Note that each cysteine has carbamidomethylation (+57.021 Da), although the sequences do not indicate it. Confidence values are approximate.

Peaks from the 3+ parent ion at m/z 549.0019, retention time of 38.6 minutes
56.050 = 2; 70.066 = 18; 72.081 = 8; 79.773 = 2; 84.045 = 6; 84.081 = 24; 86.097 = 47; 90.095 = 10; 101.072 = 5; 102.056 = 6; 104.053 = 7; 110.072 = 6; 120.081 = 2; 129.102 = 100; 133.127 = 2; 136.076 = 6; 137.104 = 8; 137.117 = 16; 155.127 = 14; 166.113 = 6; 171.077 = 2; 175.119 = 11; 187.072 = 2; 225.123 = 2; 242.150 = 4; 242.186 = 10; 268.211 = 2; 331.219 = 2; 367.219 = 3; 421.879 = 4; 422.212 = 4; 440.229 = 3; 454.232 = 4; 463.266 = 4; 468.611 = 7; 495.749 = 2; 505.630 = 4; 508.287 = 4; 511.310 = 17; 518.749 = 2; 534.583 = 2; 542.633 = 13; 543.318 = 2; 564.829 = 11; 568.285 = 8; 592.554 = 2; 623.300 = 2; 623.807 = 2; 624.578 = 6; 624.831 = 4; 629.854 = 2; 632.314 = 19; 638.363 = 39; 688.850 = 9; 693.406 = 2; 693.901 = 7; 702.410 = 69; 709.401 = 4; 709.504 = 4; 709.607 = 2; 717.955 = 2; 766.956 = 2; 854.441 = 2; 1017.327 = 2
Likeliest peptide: LKKFLNKLAEERR - 0.99
Molecular formula: C74H129N23O19 | Theoretical neutral mass: 1643.9835 Da | Precursor mass error: +0.2 ppm | Backbone bonds with an ion: 7 of 12 | Protein: Matrin-3 (MATR3, P43243) | Location: 830-842 | Protein's organism: Homo sapiens | Observed mass: 1643.984 Da
Fragment matches:
56.050 = 2 none; 70.066 = 18 none; 72.081 = 8 none; 79.773 = 2 none; 84.045 = 6 imm E-H2O; 84.081 = 24 imm K-NH3; 86.097 = 47 imm L/I; 90.095 = 10 none; 101.072 = 5 none; 102.056 = 6 imm E; 104.053 = 7 none; 110.072 = 6 none; 120.081 = 2 imm F; 129.102 = 100 none; 133.127 = 2 none; 136.076 = 6 none; 137.104 = 8 none; 137.117 = 16 none; 155.127 = 14 none; 166.113 = 6 y2++; 171.077 = 2 none; 175.119 = 11 y1; 187.072 = 2 none; 225.123 = 2 none; 242.150 = 4 none; 242.186 = 10 b2; 268.211 = 2 none; 331.219 = 2 y2; 367.219 = 3 none; 421.879 = 4 none; 422.212 = 4 none; 440.229 = 3 none; 454.232 = 4 none; 463.266 = 4 none; 468.611 = 7 y11+++; 495.749 = 2 none; 505.630 = 4 none; 508.287 = 4 y8++; 511.310 = 17 y12+++; 518.749 = 2 none; 534.583 = 2 none; 542.633 = 13 none; 543.318 = 2 none; 564.829 = 11 y9++; 568.285 = 8 none; 592.554 = 2 none; 623.300 = 2 none; 623.807 = 2 none; 624.578 = 6 none; 624.831 = 4 none; 629.854 = 2 y10-NH3++; 632.314 = 19 none; 638.363 = 39 y10++; 688.850 = 9 none; 693.406 = 2 y11-H2O++; 693.901 = 7 y11-NH3++; 702.410 = 69 y11++; 709.401 = 4 none; 709.504 = 4 none; 709.607 = 2 none; 717.955 = 2 none; 766.956 = 2 none; 854.441 = 2 none; 1017.327 = 2 none

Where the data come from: This sample is of Homo sapiens origin. Conditions of this sample: strain: U2OS; material: cells; method: SILAC labelling, Q Exactive. The protein sample was treated with trypsin for digestion. Precursors were fragmented using HCD.